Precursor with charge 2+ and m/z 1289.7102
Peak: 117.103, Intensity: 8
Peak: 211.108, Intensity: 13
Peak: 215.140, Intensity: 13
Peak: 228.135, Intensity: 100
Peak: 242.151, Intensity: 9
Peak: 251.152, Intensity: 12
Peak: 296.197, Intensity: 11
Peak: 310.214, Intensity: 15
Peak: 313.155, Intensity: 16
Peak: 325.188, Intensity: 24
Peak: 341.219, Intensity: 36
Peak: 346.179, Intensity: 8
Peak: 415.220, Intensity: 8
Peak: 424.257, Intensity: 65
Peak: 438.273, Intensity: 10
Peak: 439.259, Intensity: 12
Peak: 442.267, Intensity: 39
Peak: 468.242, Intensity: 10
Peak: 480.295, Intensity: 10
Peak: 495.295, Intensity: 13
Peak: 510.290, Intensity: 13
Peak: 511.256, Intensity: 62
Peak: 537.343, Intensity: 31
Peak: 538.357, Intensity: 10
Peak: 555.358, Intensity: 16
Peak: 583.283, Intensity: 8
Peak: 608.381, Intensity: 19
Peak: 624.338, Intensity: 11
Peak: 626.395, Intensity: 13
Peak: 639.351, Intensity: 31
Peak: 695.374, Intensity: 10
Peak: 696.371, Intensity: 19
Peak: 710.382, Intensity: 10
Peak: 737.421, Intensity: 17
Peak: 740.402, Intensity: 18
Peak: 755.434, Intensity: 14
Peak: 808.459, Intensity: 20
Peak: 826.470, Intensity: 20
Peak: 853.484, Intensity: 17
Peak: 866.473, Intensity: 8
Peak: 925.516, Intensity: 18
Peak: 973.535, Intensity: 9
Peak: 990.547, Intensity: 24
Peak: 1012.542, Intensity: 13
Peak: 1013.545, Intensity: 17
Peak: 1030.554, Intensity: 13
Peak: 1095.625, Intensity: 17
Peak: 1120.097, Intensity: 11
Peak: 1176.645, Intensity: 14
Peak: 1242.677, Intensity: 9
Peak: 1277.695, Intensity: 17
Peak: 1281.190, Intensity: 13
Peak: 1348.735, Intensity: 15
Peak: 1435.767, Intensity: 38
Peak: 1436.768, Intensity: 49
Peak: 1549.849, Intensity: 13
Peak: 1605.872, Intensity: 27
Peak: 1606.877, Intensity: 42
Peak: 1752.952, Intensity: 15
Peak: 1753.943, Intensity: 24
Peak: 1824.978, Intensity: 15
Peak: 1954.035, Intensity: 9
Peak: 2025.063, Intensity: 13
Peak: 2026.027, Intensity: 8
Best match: VQLTIAEAFGISASSLHLTKPTFF
Conf.: high
Molecular formula: C121H188N28O34
Mass error: +8.4 ppm
Share of listed intensity explained: 74%
Bond coverage: 18 of 23
Protein match: 2-oxoglutarate and iron-dependent oxygenase domain-containing protein 3 (OGFOD3, Q6PK18)
Location: 188-211
Protein's organism: Homo sapiens
Measured neutral mass: 2577.406 Da
Order not fixed by the main ion series: V1-Q2, S14-L16, P21-T22
Interpreted peaks:
ion	m/z
b2	228.135
b4-H2O	424.257
y4	511.256
y13 isotope	1436.768
y15 isotope	1606.877
b4	442.267
y13	1435.767
b3	341.219
b5-H2O	537.343
y5	639.351
y15	1605.872
y16 isotope	1753.943
y8	990.547
b8	826.470
b8-H2O	808.459
b6-H2O	608.381
y6	740.402
y7	853.484
y11	1277.695
b7-H2O	737.421
b10-NH3	1013.545
b5	555.358
y2	313.155
y12	1348.735
y16	1752.952
b7	755.434
b2-NH3	211.108
internal LT	215.140
prec-NH3++	1281.190
b6	626.395
y19++	1012.542
b10	1030.554
internal LH	251.152
internal HLTK	480.295
b9	973.535
internal QL	242.151
internal TIAE	415.220
internal PTF	346.179

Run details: The sample under study is from Homo sapiens. The fragmentation method was HCD.